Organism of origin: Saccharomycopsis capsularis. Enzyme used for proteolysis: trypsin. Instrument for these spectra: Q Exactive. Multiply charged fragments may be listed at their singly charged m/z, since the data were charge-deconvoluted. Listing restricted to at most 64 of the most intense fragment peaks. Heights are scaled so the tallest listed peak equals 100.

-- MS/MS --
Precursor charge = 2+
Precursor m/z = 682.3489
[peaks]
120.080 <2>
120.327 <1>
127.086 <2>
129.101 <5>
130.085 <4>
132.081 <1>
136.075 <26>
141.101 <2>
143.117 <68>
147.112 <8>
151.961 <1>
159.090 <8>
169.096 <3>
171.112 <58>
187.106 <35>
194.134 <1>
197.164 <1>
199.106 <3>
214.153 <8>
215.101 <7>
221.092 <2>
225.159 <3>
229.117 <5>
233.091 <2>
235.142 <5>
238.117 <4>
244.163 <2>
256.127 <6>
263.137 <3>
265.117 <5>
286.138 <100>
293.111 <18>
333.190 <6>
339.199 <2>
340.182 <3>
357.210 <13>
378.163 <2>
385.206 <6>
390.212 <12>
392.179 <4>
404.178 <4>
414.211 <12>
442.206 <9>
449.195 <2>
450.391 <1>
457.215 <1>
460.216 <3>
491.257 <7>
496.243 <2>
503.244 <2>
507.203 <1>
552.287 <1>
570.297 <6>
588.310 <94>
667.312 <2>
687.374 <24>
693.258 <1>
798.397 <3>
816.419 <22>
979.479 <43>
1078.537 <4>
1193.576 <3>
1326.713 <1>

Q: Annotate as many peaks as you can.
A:
y1+ +K	147.112
y2+ +W	333.190
y3+ +G	390.212
y4+ +T	491.257
y5+ +P	588.310
y6+ +V	687.374
y7+ +E	816.419
y8+ +Y	979.479
y9+ +V	1078.537
y10+ +N[Deamidated]	1193.576
b2+ +GL	171.112
b3+ +N[Deamidated]	286.138
b4+ +V	385.206
y1-H2O+	129.101
y1-NH3+	130.085
y5-H2O+	570.297
a2+	143.117
a4+	357.210
int N[Deamidated]V-CO	187.106
int PT	199.106
int N[Deamidated]V	215.101
int LN[Deamidated]	229.117
int VY-CO	235.142
int PTG-H2O	238.117
int PTG	256.127
int VY	263.137
int YE-CO	265.117
int YE	293.111
int N[Deamidated]VY	378.163
int VYE	392.179
int PTGW	442.206
int N[Deamidated]VYE	507.203
imm(Y)	136.075
imm(W)	159.090

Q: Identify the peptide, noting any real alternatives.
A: GLN[Deamidated]VYEVPTGWK, probability 0.99

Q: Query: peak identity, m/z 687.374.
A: The peak at m/z 687.374 comes from y6+, that is, the last 6 residues (VPTGWK), charge 1+.